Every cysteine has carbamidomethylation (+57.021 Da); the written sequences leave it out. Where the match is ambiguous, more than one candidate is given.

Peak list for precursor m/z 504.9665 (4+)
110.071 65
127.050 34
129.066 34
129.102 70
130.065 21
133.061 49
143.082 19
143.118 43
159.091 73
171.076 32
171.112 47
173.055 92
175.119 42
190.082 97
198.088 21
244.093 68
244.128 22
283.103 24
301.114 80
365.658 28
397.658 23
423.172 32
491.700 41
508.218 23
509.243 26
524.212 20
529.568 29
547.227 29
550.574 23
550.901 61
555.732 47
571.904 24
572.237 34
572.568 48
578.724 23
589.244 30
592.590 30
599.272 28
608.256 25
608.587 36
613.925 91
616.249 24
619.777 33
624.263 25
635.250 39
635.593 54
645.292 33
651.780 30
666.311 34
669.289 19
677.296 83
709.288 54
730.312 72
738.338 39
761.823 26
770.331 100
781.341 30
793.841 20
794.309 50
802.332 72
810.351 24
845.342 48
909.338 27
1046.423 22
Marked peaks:
  175.12 y1
  794.31 y6
  397.66 y6²⁺
  909.34 y7
  651.78 y10²⁺
  709.29 y11²⁺
  802.33 y12²⁺
  616.25 y14³⁺
  171.11 b2
  730.31 y6-CH4SO
  365.66 y6-CH4SO²⁺
  845.34 y7-CH4SO
  578.72 y9-H2O²⁺
  619.78 y10-CH4SO²⁺
  677.30 y11-CH4SO²⁺
  770.33 y12-CH4SO²⁺
  143.12 a2
  301.11 int. GDQ
  509.24 int. DKQH
  110.07 imm. H
  159.09 imm. W
Top hit: IGDQWDKQHDM(ox)GHM(ox)MR
How sure: 35%
Other contenders: IGDQWDKQHDMGHM(ox)M(ox)R, 30%; IGDQWDKQHDM(ox)GHMM(ox)R, 30%
Taxon: Homo sapiens; Neutral mass: 2015.837 Da

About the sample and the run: Organism of origin: Homo sapiens. Recorded for this sample: material: intervertebral disc; clinical group: degenerative disc disease. Digestion enzyme: trypsin. Spectra were acquired by HCD fragmentation; the instrument was Q Exactive HF.